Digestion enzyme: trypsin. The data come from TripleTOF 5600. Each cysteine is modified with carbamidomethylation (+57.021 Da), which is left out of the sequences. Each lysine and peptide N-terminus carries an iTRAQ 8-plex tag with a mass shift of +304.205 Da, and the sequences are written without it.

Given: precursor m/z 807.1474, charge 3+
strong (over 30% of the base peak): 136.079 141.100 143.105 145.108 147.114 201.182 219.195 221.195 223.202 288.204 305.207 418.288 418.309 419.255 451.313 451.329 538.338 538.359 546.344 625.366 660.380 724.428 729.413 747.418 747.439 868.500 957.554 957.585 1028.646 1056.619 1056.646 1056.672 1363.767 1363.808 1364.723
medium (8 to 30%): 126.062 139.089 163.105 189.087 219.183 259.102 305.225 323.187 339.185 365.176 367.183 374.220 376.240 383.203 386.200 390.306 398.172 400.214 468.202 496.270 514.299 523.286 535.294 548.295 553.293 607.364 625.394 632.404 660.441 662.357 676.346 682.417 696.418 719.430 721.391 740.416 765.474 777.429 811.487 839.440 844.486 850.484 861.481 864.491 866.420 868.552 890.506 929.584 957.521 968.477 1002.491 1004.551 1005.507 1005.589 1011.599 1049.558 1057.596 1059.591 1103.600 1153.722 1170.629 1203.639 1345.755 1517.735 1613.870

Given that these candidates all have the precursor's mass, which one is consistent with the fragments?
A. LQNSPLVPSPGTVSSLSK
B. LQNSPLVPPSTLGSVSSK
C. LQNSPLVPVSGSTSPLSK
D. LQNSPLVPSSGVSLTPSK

The peptide is LQNSPLVPPSTLGSVSSK (B).

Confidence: 0.99
Fragment ions: 451.313 -> y1, 1056.646 -> b7, 957.554 -> b6, 868.500 -> y6, 1363.767 -> y11, 729.413 -> b4-H2O, 747.439 -> b4, 538.359 -> y2, 1028.646 -> a7, 844.486 -> b5, 1345.755 -> y11-H2O, 811.487 -> y5, 625.394 -> y3, 390.306 -> a1, 607.364 -> y3-H2O, 632.404 -> a3, 850.484 -> y6-H2O